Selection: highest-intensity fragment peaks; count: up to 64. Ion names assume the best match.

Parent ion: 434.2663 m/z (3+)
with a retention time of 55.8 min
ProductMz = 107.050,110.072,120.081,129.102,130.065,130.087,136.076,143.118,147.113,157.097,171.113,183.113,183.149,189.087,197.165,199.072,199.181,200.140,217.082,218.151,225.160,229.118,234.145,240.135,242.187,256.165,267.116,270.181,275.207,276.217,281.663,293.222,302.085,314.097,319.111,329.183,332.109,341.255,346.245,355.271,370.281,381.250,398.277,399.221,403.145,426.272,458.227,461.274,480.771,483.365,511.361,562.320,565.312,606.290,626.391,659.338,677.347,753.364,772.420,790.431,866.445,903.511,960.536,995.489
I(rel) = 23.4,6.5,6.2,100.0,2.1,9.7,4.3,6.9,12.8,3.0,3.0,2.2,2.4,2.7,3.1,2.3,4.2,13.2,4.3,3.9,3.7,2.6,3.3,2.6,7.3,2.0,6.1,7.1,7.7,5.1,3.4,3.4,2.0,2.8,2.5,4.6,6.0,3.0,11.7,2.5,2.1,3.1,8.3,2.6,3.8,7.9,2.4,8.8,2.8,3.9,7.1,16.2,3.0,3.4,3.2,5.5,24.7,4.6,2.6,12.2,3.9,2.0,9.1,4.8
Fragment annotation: 147.113: y1 +K, 275.207: y2 +K, 346.245: y3 +A, 461.274: y4 +D, 562.320: y5 +T, 281.663: y5^2, 677.347: y6 +D, 790.431: y7 +L, 903.511: y8 +L, 960.536: y9 +G, 480.771: y9^2, 242.187: b2 +LK, 341.255: b3 +V, 398.277: b4 +G, 511.361: b5 +L, 129.102: y1-H2O, 130.087: y1-NH3, 659.338: y6-H2O, 772.420: y7-H2O, 225.160: b2-NH3, 381.250: b4-NH3, 370.281: a4, 483.365: a5, 270.181: int(VGL), 314.097: int(DTD-H2O), 332.109: int(DTD), 399.221: int(GLLD), 403.145: int(DTDA)
Peptide matches: {"LKVGLLDTDAKK": "99%"}
Molecular formula: C58H105N15O18; Precursor mass error: +0.7 ppm; Bonds covered: 10 of 11; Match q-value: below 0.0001; Protein: Uncharacterized protein (HCBAA847_1761, A0AAI8QGT0); Position in protein: 146-157; Precursor neutral mass: 1299.777 Da

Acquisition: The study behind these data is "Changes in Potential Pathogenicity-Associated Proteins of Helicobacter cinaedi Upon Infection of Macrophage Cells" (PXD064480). Organism: Helicobacter cinaedi CCUG 18818 = ATCC BAA-847. Sample details: strain: ATCC BAA-847. Peptides were generated by digestion with trypsin. Spectra from Q Exactive HF.